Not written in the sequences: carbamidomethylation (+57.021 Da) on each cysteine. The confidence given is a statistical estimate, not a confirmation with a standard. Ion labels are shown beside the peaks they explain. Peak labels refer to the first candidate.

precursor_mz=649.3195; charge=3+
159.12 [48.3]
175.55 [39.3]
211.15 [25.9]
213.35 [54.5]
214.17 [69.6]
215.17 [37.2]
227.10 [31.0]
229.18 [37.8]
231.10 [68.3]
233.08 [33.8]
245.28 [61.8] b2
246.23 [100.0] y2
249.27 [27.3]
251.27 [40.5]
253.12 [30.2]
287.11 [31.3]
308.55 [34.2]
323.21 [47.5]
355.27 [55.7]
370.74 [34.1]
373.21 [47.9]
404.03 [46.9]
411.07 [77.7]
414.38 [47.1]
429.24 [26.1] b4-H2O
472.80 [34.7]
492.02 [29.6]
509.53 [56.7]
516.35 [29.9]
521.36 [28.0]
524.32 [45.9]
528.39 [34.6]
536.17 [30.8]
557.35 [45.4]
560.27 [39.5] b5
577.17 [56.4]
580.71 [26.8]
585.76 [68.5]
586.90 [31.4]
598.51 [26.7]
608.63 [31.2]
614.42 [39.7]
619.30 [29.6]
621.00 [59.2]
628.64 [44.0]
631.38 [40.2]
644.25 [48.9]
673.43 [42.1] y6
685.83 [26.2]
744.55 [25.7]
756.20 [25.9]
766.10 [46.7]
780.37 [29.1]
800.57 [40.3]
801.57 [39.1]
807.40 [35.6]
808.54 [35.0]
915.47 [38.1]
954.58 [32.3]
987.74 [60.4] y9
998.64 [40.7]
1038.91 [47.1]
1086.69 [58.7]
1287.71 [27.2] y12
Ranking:
  DETTIVDGKGEQAQIDAR: firm, 99%
Molecular formula: C79H132N24O33
Precursor error: -1.1 ppm
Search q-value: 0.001
Protein: Chaperonin GroEL (groEL, Q9RWQ9)
Observed mass: 1944.937 Da

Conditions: The peptides come from proteins digested with trypsin. Precursor fragmentation: HCD. MS2 resolution: low (0.5 m/z tolerance).